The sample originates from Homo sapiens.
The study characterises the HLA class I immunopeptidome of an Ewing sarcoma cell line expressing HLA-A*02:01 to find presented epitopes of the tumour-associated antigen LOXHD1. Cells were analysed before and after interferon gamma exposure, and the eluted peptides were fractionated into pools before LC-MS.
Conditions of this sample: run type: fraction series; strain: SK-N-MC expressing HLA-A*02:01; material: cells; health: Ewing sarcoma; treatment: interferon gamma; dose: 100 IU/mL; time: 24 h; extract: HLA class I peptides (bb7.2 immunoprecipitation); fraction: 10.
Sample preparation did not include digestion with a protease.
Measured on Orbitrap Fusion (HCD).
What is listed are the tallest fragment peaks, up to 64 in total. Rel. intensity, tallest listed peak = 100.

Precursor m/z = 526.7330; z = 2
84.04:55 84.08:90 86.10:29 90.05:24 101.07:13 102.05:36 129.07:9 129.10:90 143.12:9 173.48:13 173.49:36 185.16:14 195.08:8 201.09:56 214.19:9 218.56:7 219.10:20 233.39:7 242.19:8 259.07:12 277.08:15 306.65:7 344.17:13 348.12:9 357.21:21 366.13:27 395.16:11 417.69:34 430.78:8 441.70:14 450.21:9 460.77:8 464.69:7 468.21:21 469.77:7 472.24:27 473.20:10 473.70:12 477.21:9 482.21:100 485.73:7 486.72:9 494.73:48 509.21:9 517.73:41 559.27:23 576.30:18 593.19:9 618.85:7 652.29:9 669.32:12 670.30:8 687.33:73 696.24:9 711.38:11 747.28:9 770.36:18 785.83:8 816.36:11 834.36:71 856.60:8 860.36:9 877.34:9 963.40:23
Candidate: KLDDSQM[Oxidation]EA (0.99)
Error: +2.1 ppm | Source protein: NFX1-type zinc finger-containing protein 1 (ZNFX1, Q9P2E3) | Taxon: Homo sapiens | Observed mass: 1051.451 Da | Order taken from the database: K1-L2
Annotation:
m/z 90.05: y1+
m/z 219.10: y2+
m/z 366.13: y3+
m/z 696.24: y6+
m/z 242.19: b2+
m/z 357.21: b3+
m/z 472.24: b4+
m/z 559.27: b5+
m/z 687.33: b6+
m/z 344.17: b6++
m/z 834.36: b7+
m/z 417.69: b7++
m/z 963.40: b8+
m/z 482.21: b8++
m/z 201.09: y2-H2O+
m/z 348.12: y3-H2O+
m/z 747.28: y7-CH4SO+
m/z 860.36: y8-CH4SO+
m/z 669.32: b6-H2O+
m/z 670.30: b6-NH3+
m/z 770.36: b7-CH4SO+
m/z 816.36: b7-H2O+
m/z 473.20: b8-H2O++
m/z 473.70: b8-NH3++
m/z 214.19: a2+
m/z 494.73: precursor-CH4SO++
m/z 517.73: precursor-H2O++
m/z 259.07: int M[Oxidation]E-H2O
m/z 277.08: int M[Oxidation]E
m/z 84.04: E-H2O immonium
m/z 84.08: K-NH3 immonium
m/z 86.10: L/I immonium
m/z 101.07: Q immonium
m/z 102.05: E immonium